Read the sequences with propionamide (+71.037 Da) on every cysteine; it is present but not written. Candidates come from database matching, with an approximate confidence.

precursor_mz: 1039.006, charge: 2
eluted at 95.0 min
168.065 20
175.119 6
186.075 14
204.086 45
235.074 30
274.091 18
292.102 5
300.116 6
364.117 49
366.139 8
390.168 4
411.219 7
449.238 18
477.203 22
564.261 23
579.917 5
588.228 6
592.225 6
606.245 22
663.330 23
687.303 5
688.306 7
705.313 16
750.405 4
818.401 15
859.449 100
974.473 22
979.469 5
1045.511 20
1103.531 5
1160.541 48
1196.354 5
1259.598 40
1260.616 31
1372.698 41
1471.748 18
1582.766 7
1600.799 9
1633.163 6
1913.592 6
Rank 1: SM[Oxidation]EIEVLVDADPVVDSSQK
Posterior probability: 99%
Formula: C87H145N21O35S | Backbone bonds with an ion: 13 of 18 | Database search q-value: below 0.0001 | Protein: Cytosolic acyl coenzyme A thioester hydrolase (ACOT7, O00154) | Position in protein: 303-321 | Observed mass: 2075.997 Da | Order taken from the database: S1-M2, P12-V13, S16-K19
Identified fragments: 235.074 -> b2; 300.116 -> b3-CH4SO; 364.117 -> b3; 390.168 -> int. M[Oxidation]EI; 449.238 -> y4; 477.203 -> b4; 564.261 -> y5; 588.228 -> b5-H2O; 606.245 -> b5; 663.330 -> y6; 687.303 -> b6-H2O; 705.313 -> b6; 818.401 -> b7; 859.449 -> y8; 974.473 -> y9; 1045.511 -> y10; 1103.531 -> b10; 1160.541 -> y11; 1259.598 -> y12; 1372.698 -> y13; 1471.748 -> y14; 1582.766 -> y15-H2O; 1600.799 -> y15

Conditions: Sample organism: Homo sapiens. Recorded for this sample: material: brain tissue, Brodmann area 39; extract: sarkosyl-insoluble fraction; clinical group: progressive supranuclear palsy. The digest was prepared with trypsin. Spectra from Q Exactive HF, fragmentation method HCD.